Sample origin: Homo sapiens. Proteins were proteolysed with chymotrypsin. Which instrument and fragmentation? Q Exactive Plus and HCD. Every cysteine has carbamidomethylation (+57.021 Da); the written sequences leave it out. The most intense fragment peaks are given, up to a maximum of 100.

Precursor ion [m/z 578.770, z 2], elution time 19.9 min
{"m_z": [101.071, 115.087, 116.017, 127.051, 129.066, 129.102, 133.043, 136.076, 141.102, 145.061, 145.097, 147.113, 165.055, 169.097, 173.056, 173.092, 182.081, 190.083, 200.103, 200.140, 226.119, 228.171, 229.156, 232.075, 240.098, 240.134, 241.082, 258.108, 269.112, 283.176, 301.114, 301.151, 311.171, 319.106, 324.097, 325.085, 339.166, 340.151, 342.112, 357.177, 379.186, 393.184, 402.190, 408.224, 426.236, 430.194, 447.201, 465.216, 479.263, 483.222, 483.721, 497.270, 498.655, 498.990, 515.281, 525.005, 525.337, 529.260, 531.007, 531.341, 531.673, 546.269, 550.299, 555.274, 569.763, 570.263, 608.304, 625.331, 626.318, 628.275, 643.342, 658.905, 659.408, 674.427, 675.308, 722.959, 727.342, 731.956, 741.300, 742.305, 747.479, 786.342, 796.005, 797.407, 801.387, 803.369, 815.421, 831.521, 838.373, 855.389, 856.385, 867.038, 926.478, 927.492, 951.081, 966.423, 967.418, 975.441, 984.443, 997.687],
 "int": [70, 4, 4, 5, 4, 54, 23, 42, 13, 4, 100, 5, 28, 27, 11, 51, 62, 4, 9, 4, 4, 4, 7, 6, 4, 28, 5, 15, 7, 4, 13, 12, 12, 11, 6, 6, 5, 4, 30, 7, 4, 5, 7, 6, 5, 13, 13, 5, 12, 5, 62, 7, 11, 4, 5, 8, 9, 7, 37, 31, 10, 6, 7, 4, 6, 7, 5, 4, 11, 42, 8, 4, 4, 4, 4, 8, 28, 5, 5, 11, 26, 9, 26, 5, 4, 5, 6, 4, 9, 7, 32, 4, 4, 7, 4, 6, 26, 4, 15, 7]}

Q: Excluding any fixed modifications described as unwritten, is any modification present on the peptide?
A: No, there is none to report.

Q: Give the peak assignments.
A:
182.081	y1+ +Y
342.112	y2+ +C
628.275	y5+ +KSA
727.342	y6+ +V
856.385	y7+ +E
984.443	y8+ +Q
173.092	b2+ +TA
301.151	b3+ +Q
430.194	b4+ +E
529.260	b5+ +V
815.421	b8+ +KSA
838.373	y7-H2O+
966.423	y8-H2O+
967.418	y8-NH3+
483.721	y8-H2O++
797.407	b8-H2O+
145.097	a2+
569.763	prec-H2O++
200.103	int(AQ)
228.171	int(VK)
232.075	int(AC)
240.098	int(QE-H2O)
258.108	int(QE)
319.106	int(SAC)
339.166	int(QEV-H2O)
357.177	int(QEV)
447.201	int(KSAC)
101.071	Q immonium
133.043	C(cam) immonium
136.076	Y immonium
570.263	prec-H2O++ iso1

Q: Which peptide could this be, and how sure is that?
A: TAQEVKSACY (prob. 0.99)

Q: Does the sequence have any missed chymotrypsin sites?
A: None were missed.